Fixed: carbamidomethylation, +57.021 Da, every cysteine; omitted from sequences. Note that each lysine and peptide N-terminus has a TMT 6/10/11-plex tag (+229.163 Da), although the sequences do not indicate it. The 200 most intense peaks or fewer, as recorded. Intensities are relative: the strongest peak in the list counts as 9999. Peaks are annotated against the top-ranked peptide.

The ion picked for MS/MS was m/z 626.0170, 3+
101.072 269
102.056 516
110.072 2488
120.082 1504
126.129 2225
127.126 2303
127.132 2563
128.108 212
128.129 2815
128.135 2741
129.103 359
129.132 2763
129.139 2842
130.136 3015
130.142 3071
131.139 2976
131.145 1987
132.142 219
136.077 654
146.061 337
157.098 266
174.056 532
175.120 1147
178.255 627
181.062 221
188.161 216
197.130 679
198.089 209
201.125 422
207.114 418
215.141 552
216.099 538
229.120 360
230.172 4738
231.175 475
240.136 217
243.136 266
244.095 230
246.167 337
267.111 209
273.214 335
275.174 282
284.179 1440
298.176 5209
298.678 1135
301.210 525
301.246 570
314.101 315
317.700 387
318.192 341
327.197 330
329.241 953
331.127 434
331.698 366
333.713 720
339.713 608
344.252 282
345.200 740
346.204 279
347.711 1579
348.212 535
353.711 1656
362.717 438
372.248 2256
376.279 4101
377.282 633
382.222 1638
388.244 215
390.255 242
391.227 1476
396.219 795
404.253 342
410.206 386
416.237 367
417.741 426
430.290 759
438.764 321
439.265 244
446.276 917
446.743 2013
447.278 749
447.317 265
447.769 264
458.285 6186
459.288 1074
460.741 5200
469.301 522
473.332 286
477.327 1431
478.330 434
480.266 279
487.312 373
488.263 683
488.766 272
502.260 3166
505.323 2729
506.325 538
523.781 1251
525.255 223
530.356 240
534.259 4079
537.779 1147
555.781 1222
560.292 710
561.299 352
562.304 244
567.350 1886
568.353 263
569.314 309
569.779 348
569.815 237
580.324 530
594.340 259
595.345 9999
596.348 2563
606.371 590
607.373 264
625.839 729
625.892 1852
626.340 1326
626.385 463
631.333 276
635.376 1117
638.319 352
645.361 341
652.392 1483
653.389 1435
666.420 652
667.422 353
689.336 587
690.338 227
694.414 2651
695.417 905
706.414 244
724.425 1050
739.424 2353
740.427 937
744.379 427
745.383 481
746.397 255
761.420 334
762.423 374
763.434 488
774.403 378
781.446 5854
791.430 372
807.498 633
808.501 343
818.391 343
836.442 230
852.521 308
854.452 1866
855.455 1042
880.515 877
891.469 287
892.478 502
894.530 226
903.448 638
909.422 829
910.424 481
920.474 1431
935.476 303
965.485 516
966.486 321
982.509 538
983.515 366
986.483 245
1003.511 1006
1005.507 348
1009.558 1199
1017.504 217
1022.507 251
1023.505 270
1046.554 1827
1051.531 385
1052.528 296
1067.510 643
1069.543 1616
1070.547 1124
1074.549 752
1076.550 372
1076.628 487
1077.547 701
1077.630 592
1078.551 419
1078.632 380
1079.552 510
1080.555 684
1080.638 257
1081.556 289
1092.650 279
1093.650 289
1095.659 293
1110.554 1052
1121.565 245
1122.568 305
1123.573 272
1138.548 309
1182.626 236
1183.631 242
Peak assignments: y1 +K (376.28) | y2 +E (505.32) | y3 +F (652.39) | y4 +S (739.42) | y5 +D (854.45) | y6 +Q (982.51) | y7 +S (1069.54) | y8 +I (1182.63) | y11²⁺ +EHV (774.40) | b1 +V (329.24) | b2 +E (458.29) | b3 +H (595.35) | b3²⁺ (298.18) | b4 +V (694.41) | b4²⁺ (347.71) | b5 +I (807.50) | b5²⁺ (404.25) | b6 +S (894.53) | b6²⁺ (447.77) | b8²⁺ +QD (569.31) | y2-H2O (487.31) | y5-H2O (836.44) | y6-NH3 (965.49) | y7-H2O (1051.53) | b6-H2O²⁺ (438.76) | a1 (301.25) | a2 (430.29) | a3 (567.35) | a4 (666.42) | SQD internal (331.13) | immonium Q (101.07) | immonium E (102.06) | immonium H (110.07) | immonium F (120.08) | cleaved tag (230.17) | reporter (126.13) | reporter (127.13) | reporter (127.13) | reporter (128.13) | reporter (128.14) | reporter (129.13) | reporter (129.14) | reporter (130.14) | reporter (130.14) | reporter (131.14) | reporter (131.15) | reporter+i (132.14) | cleaved tag+i (231.18) | b3²⁺+i (298.68) | b4²⁺+i (348.21) | y1+i (377.28) | b6-H2O²⁺+i (439.27) | b2+i (459.29) | y2+i (506.33) | a3+i (568.35) | b8²⁺+i (569.82) | b3+i (596.35) | a4+i (667.42) | b4+i (695.42) | y4+i (740.43) | b5+i (808.50) | y5+i (855.46) | y6-NH3+i (966.49) | y6+i (983.52) | y7-H2O+i (1052.53) | y7+i (1070.55) | y8+i (1183.63)
Best match: VEHVISQDSFEK - 99%
Molecular formula: C78[13C]8H136N18[15N]2O26 | Calculated mass: 1875.0144 Da | Mass error: +7.9 ppm | Matched intensity: 53% | Order not fixed by the main ion series: none

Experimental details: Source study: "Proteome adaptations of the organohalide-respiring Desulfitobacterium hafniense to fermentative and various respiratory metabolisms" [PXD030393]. Origin (species): Desulfitobacterium hafniense DCB-2. The sample: strain: DCB-2; material: cells; extract: OFF-Gel peptide fraction; fraction: 01. For digestion, trypsin was used. For these measurements the instrument was Orbitrap Fusion Lumos and fragmentation was done by HCD.